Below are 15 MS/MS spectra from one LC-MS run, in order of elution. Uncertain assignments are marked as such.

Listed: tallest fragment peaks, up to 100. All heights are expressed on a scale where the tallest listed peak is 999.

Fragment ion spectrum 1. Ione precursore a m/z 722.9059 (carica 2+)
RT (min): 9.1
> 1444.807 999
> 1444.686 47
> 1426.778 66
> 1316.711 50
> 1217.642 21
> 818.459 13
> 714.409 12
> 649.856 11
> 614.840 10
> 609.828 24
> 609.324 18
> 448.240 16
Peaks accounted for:
448.240  y4
609.324  y11++
609.828  y11++ isotope
649.856  b12++
818.459  y7
1217.642  y11
1316.711  y12
1444.807  prec
Best candidate: KVGLNDKVE[+14.0157]ETAK 20%; or KVGLNDK[+14.0157]VEETAK 15%; or anything else 65%
Too few site-determining ions to place the modification firmly.

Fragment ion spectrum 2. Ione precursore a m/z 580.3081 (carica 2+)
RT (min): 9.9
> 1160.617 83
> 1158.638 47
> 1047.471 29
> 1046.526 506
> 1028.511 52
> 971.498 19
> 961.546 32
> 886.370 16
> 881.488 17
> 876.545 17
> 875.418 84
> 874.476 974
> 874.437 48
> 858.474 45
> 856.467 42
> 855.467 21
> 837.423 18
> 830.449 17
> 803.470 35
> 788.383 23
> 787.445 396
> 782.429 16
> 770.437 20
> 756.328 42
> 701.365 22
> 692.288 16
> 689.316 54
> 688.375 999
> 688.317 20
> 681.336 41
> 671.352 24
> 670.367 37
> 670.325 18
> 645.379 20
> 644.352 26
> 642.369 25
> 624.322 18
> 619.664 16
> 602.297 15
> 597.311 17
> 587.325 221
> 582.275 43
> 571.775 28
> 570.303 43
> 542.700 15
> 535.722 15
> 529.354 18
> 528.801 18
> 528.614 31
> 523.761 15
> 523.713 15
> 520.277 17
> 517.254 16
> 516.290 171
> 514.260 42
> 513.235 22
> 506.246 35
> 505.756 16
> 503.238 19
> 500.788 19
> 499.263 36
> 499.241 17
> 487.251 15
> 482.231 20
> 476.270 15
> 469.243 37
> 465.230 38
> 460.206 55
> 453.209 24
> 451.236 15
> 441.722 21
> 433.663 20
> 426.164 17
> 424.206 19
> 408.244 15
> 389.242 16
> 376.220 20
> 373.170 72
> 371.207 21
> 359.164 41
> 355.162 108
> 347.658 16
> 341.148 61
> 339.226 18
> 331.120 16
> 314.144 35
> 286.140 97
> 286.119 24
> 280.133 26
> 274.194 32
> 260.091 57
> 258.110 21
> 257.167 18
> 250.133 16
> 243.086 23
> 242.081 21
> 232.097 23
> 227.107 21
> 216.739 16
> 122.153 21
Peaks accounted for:
260.091  D[+57.0215]S internal
286.140  b2
314.144  AQN internal
355.162  b3-H2O
371.207  y3-NH3
373.170  b3
460.206  D[+57.0215]SVT internal
499.263  y4-NH3
516.290  y4
523.761  y9++
570.303  y5-NH3
587.325  y5
670.367  y6-H2O
671.352  y6-NH3
688.375  y6
787.445  y7
856.467  y8-H2O
874.476  y8
1028.511  y9-H2O
1046.526  y9
Best candidate: ID[+57.0215]SVTAQNVR 85%; or anything else 15%
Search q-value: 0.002

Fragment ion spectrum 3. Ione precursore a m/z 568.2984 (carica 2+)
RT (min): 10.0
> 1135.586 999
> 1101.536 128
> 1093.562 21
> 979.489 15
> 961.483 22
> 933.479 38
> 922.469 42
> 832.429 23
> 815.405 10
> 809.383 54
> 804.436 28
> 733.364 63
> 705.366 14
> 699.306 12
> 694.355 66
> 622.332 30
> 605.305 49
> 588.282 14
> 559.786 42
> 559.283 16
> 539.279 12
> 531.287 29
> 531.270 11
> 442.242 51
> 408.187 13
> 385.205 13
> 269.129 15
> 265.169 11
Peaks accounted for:
442.242  b3
531.287  y4
559.283  prec-H2O++
559.786  prec-NH3++
588.282  b4-NH3
605.305  b4
694.355  y5
705.366  a5
733.364  b5
804.436  a6
809.383  y6
815.405  b6-NH3
832.429  b6
922.469  y7
933.479  a7
961.483  b7
1135.586  prec
Best candidate: [+57.0215]-RLDYQVER 70%; or anything else 30%

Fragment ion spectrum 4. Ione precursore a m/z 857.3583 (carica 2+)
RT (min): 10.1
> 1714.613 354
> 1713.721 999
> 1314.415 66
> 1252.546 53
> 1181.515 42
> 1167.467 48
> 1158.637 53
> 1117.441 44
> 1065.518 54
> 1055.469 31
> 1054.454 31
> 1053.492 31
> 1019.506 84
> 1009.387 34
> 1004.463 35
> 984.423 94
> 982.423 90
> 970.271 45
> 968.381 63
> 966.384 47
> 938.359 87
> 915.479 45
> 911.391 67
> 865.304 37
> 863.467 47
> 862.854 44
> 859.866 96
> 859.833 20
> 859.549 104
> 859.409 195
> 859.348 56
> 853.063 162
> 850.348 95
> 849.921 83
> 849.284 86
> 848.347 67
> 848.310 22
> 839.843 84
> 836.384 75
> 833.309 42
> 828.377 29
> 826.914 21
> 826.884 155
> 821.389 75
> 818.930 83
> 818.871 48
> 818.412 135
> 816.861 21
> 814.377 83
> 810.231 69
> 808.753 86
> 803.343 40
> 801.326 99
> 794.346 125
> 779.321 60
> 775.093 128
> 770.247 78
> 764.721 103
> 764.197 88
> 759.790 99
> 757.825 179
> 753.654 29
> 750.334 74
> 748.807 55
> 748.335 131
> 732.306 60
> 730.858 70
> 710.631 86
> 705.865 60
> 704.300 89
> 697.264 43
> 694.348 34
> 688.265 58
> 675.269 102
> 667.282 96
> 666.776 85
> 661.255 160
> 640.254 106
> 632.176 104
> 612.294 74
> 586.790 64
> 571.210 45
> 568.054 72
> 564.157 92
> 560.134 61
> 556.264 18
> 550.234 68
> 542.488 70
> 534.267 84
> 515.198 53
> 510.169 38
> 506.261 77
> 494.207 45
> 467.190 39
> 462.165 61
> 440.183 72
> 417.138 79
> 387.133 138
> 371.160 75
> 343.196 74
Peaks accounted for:
462.165  b4
515.198  b5-H2O
661.255  b6
704.300  a7
732.306  b7
748.335  y6
748.807  y13-NH3++
803.343  b8
848.347  prec-H2O++
911.391  y7
966.384  b9
982.423  y8
1181.515  y10
1252.546  y11
1713.721  prec
Best candidate: AEC[+57.0215]TAQAAYDNTE[+57.0215]GR 20%; or AEC[+57.0215]TAQAAYD[+57.0215]NTEGR 15%; or anything else 65%
Too few site-determining ions to place the modification firmly.

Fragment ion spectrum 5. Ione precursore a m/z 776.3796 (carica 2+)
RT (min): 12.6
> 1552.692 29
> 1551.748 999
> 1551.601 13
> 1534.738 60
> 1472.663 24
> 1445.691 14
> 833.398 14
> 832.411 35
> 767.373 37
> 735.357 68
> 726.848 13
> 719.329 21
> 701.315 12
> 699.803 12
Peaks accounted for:
701.315  y6-H2O
719.329  y6
767.373  prec-H2O++
832.411  y7
1551.748  prec
Best candidate: KGD[+57.0215]AQYLQSVDDR 10%; or K[+57.0215]GDAQYLQSVDDR 10%; or [+57.0215]-KGDAQYLQSVDDR 10%; or anything else 70%
Too few site-determining ions to place the modification firmly.

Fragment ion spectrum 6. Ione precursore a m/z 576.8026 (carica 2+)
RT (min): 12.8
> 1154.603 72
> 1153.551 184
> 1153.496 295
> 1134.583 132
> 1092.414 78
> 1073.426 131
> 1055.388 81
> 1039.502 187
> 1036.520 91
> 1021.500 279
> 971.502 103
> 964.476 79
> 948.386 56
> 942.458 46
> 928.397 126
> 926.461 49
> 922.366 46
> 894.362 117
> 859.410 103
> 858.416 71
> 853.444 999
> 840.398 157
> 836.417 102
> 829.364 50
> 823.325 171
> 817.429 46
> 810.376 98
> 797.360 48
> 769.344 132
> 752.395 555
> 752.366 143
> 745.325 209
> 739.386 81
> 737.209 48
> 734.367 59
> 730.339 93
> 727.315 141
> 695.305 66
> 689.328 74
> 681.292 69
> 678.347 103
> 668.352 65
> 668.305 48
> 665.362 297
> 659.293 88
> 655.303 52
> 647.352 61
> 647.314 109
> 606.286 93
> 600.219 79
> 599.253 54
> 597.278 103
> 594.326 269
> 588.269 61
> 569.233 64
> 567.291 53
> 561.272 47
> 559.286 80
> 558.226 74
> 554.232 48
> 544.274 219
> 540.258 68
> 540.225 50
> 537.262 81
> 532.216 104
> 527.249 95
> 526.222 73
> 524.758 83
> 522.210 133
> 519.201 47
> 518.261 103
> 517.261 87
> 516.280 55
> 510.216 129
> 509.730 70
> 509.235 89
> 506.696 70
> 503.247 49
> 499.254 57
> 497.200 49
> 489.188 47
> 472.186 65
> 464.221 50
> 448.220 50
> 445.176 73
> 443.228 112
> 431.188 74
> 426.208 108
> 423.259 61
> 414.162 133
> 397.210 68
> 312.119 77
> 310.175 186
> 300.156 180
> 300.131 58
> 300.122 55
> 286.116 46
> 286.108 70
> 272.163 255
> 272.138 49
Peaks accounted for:
272.163  a2
300.156  b2
310.175  y2
423.259  y3
448.220  GNLY internal
594.326  y5
665.362  y6
730.339  b7
752.395  y7
836.417  y8-NH3
853.444  y8
1021.500  y9-H2O
1039.502  y9
Best candidate: LE[+57.0215]TSAGNLYK 75%; or [+57.0215]-LETSAGNLYK 15%
Too few site-determining ions to place the modification firmly.

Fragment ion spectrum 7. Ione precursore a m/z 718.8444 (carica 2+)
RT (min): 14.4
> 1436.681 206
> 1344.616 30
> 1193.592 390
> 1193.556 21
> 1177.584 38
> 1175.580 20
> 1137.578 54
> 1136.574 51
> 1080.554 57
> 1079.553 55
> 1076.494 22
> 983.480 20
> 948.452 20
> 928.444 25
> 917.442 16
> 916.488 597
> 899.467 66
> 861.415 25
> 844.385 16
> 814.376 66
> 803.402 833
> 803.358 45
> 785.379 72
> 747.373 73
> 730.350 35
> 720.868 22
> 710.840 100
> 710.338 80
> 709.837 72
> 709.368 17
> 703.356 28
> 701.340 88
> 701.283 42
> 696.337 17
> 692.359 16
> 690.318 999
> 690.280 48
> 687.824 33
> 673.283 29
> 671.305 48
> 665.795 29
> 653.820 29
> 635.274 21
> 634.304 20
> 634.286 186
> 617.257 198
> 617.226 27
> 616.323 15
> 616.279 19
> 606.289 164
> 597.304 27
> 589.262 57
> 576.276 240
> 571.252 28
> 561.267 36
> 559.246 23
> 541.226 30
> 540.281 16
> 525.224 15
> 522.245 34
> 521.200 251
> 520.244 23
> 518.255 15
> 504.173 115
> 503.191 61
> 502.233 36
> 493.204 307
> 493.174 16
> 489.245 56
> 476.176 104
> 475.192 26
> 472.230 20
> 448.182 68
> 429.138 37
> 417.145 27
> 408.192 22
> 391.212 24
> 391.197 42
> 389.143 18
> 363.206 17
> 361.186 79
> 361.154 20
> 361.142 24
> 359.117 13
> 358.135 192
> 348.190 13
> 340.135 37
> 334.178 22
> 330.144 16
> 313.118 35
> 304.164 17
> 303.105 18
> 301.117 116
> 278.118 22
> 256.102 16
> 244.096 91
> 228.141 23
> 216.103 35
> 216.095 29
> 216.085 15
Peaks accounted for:
216.095  a2
244.096  b2
278.118  GGY internal
301.117  b3
304.164  y2
330.144  a4
334.178  GYL internal
358.135  b4
361.186  y3
391.197  GGYL internal
489.245  y4
493.204  a5
503.191  b5-H2O
521.200  b5
540.281  y9++
559.246  y5-NH3
576.276  y5
597.304  y11++
606.289  a6
616.279  b6-H2O
634.286  b6
673.283  y6-NH3
690.318  y6
709.837  prec-H2O++
710.338  prec-NH3++
710.840  prec-NH3++ isotope
747.373  b7
803.402  y7
844.385  b8-NH3
861.415  b8
899.467  y8-NH3
916.488  y8
948.452  b9
1076.494  b10
1079.553  y9
1080.554  y9 isotope
1136.574  y10
1137.578  y10 isotope
1175.580  y11-H2O
1193.592  y11
1436.681  prec
Best candidate: GE[+57.0215]GGYLINSQGER 60%; or [+57.0215]-GEGGYLINSQGER 5%; or anything else 35%
Too few site-determining ions to place the modification firmly.

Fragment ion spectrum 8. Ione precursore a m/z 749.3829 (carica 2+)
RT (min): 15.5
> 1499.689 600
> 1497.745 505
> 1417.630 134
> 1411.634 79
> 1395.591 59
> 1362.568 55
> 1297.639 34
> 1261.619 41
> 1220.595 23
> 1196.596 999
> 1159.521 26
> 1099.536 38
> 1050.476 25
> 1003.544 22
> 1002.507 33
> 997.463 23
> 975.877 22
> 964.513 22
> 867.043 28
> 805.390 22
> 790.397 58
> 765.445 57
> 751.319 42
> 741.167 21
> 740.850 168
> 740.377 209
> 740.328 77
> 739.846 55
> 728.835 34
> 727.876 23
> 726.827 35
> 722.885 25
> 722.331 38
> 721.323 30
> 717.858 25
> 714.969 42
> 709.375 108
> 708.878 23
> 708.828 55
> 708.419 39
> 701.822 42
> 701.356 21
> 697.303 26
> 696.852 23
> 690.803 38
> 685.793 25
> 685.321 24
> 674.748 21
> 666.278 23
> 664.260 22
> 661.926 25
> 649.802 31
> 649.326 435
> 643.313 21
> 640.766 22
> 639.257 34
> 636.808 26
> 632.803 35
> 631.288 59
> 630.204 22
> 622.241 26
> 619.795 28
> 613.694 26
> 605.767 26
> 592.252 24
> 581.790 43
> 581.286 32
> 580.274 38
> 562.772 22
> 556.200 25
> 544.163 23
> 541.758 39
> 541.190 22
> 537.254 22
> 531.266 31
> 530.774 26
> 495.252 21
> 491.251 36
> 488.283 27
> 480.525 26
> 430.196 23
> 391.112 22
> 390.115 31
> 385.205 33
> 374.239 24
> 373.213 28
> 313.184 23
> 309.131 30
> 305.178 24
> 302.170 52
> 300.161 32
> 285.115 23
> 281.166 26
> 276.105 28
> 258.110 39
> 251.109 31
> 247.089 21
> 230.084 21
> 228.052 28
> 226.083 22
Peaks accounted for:
302.170  b3
373.213  y6++
374.239  y3
488.283  y4
541.758  y9-NH3++
562.772  b10++
580.274  PD[-18.0106]QEK internal
649.326  y11++
696.852  y12-H2O++
740.377  prec-H2O++
1002.507  y8
1099.536  y9
1196.596  y10
1220.595  b11-NH3
1297.639  y11
1497.745  prec
Best candidate: SITPD[-18.0106]QEKENLNK 60%; or SITPDQE[-18.0106]KENLNK 15%; or SITPDQEKE[-18.0106]NLNK 5%; or anything else 20%
Too few site-determining ions to place the modification firmly.

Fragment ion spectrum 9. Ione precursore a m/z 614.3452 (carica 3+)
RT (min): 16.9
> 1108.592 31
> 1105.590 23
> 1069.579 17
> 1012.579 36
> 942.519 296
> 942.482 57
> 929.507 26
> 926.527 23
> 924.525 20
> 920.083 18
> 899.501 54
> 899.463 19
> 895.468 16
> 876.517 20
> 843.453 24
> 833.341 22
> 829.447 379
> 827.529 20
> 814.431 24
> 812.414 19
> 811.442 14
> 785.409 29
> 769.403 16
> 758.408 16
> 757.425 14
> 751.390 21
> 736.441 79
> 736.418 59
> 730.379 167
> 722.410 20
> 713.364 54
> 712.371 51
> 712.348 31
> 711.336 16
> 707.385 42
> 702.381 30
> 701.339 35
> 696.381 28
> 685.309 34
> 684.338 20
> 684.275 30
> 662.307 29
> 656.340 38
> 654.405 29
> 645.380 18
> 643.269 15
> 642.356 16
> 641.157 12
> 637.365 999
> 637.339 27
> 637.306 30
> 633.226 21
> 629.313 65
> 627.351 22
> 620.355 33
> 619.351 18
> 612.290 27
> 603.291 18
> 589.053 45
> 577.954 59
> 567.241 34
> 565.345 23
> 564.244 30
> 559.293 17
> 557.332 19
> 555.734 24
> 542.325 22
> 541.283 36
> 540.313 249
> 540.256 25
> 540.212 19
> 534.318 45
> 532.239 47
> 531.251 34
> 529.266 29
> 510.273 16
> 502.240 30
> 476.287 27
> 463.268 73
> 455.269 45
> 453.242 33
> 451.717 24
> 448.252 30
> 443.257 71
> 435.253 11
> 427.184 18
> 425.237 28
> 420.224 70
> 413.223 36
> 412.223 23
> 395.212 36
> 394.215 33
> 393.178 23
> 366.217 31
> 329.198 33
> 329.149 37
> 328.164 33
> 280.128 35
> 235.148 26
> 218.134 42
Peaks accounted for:
412.223  b5-NH3
420.224  PPPGA internal
443.257  y5
540.313  y6
637.365  y7
642.356  b13-H2O++
702.381  a8
712.371  b8-H2O
730.379  b8
736.441  y8
811.442  b9-H2O
812.414  b9-NH3
829.447  b9
899.501  y9
924.525  b10-H2O
942.519  b10
1012.579  y10
1105.590  b11
Best candidate: KATGAE[+14.0157]ASVIYVPPPGAAK 20%; or K[+14.0157]ATGAEASVIYVPPPGAAK 10%; or anything else 70%
Too few site-determining ions to place the modification firmly.

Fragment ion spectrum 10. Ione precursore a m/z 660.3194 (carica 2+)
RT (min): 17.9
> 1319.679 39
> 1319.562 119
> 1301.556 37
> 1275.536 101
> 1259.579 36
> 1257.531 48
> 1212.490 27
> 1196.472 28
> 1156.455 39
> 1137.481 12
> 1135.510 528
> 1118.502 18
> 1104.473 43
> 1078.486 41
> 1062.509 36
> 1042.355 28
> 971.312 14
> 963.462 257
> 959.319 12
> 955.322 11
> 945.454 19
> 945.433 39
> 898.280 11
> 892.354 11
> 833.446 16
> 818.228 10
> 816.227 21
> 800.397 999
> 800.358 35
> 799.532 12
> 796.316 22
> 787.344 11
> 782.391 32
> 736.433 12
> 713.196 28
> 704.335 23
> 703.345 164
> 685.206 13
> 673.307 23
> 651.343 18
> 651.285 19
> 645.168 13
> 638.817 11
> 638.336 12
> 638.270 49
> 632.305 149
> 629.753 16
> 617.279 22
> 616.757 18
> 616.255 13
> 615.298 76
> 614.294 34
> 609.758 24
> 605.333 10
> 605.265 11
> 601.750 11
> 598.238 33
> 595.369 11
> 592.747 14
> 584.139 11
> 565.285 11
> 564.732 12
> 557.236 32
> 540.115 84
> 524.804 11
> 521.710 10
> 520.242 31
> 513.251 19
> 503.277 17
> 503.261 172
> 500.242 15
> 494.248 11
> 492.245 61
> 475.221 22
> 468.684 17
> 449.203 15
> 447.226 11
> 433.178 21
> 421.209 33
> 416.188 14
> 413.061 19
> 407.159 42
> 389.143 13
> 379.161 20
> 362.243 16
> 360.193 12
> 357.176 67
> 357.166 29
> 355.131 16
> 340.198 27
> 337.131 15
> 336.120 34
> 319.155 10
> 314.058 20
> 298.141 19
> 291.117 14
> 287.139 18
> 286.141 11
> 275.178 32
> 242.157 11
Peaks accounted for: -
Best candidate: not identified

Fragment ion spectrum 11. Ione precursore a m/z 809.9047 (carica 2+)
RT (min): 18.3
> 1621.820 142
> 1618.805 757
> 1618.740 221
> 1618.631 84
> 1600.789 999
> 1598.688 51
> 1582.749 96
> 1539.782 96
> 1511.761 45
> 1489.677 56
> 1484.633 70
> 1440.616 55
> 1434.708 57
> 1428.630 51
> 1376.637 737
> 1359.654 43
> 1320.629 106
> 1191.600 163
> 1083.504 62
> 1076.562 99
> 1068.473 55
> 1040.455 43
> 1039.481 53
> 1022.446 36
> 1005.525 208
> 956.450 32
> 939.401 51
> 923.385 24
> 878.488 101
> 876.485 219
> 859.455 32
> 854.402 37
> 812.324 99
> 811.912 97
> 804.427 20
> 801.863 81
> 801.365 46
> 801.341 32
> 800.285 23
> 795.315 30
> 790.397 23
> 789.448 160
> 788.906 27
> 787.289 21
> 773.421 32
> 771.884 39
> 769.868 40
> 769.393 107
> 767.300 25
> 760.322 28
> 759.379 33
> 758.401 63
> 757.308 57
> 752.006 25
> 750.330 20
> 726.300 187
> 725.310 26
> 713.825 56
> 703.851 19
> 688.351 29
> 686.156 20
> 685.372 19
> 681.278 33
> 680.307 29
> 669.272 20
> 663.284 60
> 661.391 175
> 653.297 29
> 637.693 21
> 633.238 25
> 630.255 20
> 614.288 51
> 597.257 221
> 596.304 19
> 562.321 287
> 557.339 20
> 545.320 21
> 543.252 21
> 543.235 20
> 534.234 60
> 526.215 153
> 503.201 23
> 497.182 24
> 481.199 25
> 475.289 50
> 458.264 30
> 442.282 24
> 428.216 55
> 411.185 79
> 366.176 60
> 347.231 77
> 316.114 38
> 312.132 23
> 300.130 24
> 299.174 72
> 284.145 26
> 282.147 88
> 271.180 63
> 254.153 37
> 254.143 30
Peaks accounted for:
271.180  a2
282.147  b2-NH3
299.174  b2
316.114  EDA internal
347.231  y3
411.185  b3-NH3
428.216  b3
458.264  y4-NH3
475.289  y4
526.215  b4-NH3
543.235  b4
562.321  y5
596.304  y11++
597.257  b5-NH3
614.288  b5
661.391  y6
725.310  b6-H2O
726.300  b6-NH3
789.448  y7
859.455  y8-NH3
876.485  y8
1005.525  y9
1039.481  b9-H2O
1040.455  b9-NH3
1076.562  y10
1191.600  y11
1320.629  y12
1618.805  prec
Best candidate: [+57.0215]-QLEDAESQVSQLSK 45%; or anything else 55%

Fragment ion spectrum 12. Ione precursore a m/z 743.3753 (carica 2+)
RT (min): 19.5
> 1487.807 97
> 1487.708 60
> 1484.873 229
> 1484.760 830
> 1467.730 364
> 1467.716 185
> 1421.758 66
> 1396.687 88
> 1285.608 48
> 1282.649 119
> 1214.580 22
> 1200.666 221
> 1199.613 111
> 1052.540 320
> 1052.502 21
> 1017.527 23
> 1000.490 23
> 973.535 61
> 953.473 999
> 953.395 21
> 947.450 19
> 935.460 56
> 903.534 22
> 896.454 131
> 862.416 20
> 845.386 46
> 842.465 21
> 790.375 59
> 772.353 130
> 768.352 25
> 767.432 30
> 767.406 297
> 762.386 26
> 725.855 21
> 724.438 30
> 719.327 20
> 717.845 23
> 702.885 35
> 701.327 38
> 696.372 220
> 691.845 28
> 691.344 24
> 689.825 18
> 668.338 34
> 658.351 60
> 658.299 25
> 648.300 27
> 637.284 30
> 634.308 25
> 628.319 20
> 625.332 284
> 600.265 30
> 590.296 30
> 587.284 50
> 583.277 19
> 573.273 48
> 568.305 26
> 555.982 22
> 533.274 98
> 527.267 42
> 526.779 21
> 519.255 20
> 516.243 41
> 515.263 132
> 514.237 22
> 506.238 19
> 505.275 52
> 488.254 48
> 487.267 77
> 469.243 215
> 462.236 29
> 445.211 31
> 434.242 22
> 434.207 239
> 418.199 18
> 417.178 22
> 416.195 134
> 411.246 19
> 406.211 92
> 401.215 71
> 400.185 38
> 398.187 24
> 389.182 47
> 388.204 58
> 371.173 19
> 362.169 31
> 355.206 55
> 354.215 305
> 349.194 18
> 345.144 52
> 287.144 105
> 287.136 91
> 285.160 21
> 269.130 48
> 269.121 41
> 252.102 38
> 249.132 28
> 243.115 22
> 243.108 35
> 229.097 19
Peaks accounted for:
269.121  b3-H2O
287.136  b3
354.215  y3-H2O
406.211  a4
416.195  b4-H2O
417.178  b4-NH3
434.207  b4
462.236  NTFV internal
469.243  y4
505.275  a5
515.263  b5-H2O
516.243  b5-NH3
526.779  y11++
533.274  b5
568.305  y5
573.273  b6-NH3
590.296  b6
625.332  y6
696.372  y7
701.327  b7-H2O
762.386  a8
767.406  y8
790.375  b8
896.454  y9
935.460  y10-H2O
953.473  y10
1052.540  y11
1199.613  y12
1282.649  y13-H2O
1396.687  y14-H2O
Best candidate: ANTFVGEAAGVD[-18.0106]PQK 45%; or anything else 55%

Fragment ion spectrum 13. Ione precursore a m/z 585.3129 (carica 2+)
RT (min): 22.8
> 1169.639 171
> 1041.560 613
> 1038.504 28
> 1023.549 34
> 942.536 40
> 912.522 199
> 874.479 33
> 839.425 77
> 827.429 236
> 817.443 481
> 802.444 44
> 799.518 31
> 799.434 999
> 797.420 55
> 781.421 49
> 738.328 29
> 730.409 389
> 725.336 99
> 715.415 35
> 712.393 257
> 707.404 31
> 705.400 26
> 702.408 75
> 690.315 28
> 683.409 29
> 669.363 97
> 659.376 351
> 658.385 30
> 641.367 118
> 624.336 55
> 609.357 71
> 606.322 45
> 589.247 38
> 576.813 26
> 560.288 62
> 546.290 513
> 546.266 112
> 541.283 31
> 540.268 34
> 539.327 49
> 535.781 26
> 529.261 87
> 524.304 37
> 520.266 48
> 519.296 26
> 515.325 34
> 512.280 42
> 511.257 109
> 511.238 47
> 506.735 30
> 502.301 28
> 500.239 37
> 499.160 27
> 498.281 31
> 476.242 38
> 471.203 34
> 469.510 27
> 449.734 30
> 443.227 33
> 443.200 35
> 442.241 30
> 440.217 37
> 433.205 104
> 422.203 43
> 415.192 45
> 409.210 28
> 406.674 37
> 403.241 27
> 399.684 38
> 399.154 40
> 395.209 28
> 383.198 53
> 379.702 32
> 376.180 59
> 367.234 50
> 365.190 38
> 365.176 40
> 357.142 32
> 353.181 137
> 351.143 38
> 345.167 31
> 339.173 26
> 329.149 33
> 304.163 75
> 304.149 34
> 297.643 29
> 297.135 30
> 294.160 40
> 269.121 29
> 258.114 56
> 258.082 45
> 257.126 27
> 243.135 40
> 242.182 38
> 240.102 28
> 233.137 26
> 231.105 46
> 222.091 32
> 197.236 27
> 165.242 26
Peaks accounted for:
240.102  b3-H2O
243.135  EI internal
304.163  y2
353.181  b4-H2O
367.234  IS[-18.0106]AI internal
415.192  y3-H2O
422.203  b5-H2O
433.205  y3
440.217  b5
511.257  b6
512.280  y9-H2O++
529.261  y4-NH3
546.290  y4
606.322  b7-H2O
624.336  b7
641.367  y5-H2O
659.376  y5
730.409  y6
781.421  y7-H2O
799.434  y7
912.522  y8
1023.549  y9-H2O
1041.560  y9
Best candidate: GAEIS[-18.0106]AILEER 85%; or anything else 15%

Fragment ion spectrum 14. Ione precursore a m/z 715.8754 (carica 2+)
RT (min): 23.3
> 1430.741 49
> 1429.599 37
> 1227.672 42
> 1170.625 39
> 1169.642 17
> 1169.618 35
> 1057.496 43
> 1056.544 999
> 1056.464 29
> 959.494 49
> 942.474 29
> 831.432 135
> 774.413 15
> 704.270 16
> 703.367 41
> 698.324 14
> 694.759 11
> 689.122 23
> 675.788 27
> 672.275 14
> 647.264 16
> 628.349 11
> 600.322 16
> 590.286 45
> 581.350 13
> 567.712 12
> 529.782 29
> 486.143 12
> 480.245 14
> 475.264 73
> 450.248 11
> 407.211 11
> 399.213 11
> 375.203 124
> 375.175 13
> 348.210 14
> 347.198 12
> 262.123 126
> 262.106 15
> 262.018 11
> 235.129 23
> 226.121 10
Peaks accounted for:
262.123  b2
375.203  b3
407.211  y8-H2O++
475.264  y4
480.245  y9++
590.286  y5
600.322  b5
703.367  y6
774.413  y7
831.432  y8
942.474  y9-NH3
959.494  y9
1056.544  y10
1169.618  y11
1170.625  y11 isotope
1430.741  prec
Best candidate: [+57.0215]-FGIPQGAIDSVNR 70%; or anything else 30%

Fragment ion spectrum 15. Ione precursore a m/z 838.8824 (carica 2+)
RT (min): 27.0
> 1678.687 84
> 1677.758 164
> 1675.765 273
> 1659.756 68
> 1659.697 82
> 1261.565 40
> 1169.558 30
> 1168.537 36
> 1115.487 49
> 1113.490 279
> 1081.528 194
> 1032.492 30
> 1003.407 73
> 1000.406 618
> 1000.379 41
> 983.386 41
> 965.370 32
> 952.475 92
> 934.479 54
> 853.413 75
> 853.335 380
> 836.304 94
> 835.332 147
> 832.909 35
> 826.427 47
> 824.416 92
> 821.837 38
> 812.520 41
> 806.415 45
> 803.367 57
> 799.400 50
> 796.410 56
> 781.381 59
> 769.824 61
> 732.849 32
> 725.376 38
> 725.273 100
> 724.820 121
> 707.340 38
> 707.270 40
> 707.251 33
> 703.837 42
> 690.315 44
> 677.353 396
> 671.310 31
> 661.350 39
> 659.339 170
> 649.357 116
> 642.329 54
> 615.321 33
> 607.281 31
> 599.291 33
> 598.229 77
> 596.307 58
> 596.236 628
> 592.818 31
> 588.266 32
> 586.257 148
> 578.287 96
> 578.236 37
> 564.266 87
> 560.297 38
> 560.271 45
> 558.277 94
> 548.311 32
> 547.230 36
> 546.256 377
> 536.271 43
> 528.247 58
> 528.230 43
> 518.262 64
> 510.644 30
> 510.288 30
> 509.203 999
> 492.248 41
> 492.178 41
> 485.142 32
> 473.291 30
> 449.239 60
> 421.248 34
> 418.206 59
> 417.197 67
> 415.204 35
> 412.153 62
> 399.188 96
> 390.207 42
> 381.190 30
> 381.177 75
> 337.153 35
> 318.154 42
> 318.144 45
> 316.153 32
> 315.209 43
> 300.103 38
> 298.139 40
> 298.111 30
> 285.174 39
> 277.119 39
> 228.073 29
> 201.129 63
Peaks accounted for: -
Best candidate: not identified

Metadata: Digest: trypsin. The data come from timsTOF Pro.